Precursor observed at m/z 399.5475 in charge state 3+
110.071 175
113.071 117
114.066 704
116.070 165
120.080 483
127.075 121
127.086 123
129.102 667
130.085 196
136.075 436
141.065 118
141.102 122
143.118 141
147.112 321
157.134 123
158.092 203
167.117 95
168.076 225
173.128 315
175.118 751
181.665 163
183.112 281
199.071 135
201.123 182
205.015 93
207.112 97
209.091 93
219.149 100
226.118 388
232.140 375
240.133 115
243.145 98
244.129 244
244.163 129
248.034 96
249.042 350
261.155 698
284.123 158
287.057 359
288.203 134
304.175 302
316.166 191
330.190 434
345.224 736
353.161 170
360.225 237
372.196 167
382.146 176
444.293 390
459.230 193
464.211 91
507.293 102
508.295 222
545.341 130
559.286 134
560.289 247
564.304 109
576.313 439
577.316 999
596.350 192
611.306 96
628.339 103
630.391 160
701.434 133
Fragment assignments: 136.08 is imm. Y | 158.09 is y1-NH3 | 175.12 is y1 | 226.12 is b2-H2O | 232.14 is y2 | 244.13 is b2 | 284.12 is b3-NH3 | 345.22 is y3 | 444.29 is y4 | 464.21 is b4 | 545.34 is y5
Best candidate: KDGYTSTVLGR (secure, 99%)
Molecular formula: C51H85N15O18
Calculated mass: 1195.6197 Da
Mass error: +0.8 ppm
Matched intensity: 24%
Bonds covered: 7 of 10
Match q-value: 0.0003
Protein match: DNA polymerase I (polA, P9WNU5)
Protein's organism: Mycobacterium tuberculosis
Observed mass: 1195.621 Da
Order not shown by the fragments: K1-D2, G3-Y4, T5-S6

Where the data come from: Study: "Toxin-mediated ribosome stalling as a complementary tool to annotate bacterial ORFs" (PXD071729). The sample material stems from Mycobacterium tuberculosis H37Rv. Proteolytic enzyme: trypsin. Analysis was carried out on Orbitrap Eclipse.